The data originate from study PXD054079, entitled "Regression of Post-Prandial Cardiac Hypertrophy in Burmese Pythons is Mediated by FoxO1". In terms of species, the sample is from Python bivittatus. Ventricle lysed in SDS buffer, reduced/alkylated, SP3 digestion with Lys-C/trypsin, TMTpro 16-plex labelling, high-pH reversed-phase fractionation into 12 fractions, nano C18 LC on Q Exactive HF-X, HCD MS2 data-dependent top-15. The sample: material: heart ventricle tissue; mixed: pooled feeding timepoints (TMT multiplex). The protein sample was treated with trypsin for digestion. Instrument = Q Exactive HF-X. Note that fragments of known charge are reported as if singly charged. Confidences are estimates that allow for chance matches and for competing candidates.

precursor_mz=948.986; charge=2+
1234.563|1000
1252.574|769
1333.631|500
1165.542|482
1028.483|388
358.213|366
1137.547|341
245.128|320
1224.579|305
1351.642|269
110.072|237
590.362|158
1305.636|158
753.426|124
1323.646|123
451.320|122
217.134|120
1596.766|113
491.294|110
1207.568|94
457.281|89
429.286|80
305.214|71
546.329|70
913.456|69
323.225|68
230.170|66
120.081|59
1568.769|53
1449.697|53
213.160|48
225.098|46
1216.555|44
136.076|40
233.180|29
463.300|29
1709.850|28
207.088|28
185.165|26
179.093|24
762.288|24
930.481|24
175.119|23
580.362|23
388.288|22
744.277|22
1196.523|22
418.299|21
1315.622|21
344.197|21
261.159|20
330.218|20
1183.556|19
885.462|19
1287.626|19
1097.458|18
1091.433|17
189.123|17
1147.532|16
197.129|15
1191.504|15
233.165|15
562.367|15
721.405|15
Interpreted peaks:
110.072,Imm-H
120.081,Imm-F
136.076,Imm-Y
185.165,internal LV-CO
189.123,y2
197.129,internal VP
207.088,internal HS-H2O
213.160,internal LV
217.134,internal PF-CO
225.098,internal HS
233.165,internal FL-CO
245.128,internal PF
261.159,internal FL
305.214,intact tag
344.197,internal VPF
358.213,internal PFL
457.281,internal VPFL
463.300,a1
491.294,b1
546.329,y5
562.367,a2
590.362,b2
753.426,b3
885.462,a4
913.456,b4
1028.483,b5
1137.547,a6
1147.532,b6-H2O
1165.542,b6
1224.579,a7
1234.563,b7-H2O
1252.574,b7
1323.646,a8
1333.631,b8-H2O
1351.642,b8
Suggested sequence: (+304.21)-WVYC(+57.02)DHSVPFLVA (very strong, 99%)
Modifications: a TMTpro tag on the N-terminus and carbamidomethylation on C4
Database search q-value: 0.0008
Taxon: Python bivittatus
Precursor neutral mass: 1895.957 Da
Order not shown by the fragments: P9-L11, V12-A13